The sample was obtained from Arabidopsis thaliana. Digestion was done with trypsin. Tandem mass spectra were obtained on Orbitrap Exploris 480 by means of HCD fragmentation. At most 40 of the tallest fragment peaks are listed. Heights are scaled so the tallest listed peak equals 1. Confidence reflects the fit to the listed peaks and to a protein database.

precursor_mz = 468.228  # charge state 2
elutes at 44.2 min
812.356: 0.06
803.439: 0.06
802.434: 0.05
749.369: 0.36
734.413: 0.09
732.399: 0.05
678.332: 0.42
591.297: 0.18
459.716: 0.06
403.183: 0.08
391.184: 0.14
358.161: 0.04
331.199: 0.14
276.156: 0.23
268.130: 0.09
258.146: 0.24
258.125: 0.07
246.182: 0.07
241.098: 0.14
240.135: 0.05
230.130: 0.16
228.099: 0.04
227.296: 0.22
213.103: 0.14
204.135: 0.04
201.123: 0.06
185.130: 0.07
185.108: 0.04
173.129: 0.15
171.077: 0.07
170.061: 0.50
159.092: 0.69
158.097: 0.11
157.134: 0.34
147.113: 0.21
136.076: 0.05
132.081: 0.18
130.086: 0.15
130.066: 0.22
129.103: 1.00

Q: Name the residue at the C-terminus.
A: It is lysine (K).

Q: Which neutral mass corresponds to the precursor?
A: From (m/z − 1.00728) × 2 we get 934.441 Da.

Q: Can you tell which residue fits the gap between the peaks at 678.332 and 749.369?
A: The observed gap, 71.037, agrees with the residue mass of alanine (A), 71.037.

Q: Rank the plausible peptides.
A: WASSLN[+0.9840]EK
Confidence: 99%
Other contenders: none close

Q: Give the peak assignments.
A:
| m/z | ion |
|---|---|
| 129.103 | y1-H2O |
| 130.086 | y1-NH3 |
| 147.113 | y1 |
| 159.092 | immonium W |
| 173.129 | internal SL-CO |
| 201.123 | internal SL |
| 230.130 | a2 |
| 258.125 | b2 |
| 258.146 | y2-H2O |
| 276.156 | y2 |
| 358.161 | internal LN[+0.9840]E |
| 391.184 | y3 |
| 403.183 | internal SSLN[+0.9840] |
| 459.716 | precursor-NH3(2+) |
| 591.297 | y5 |
| 678.332 | y6 |
| 749.369 | y7 |

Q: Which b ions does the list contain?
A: b2.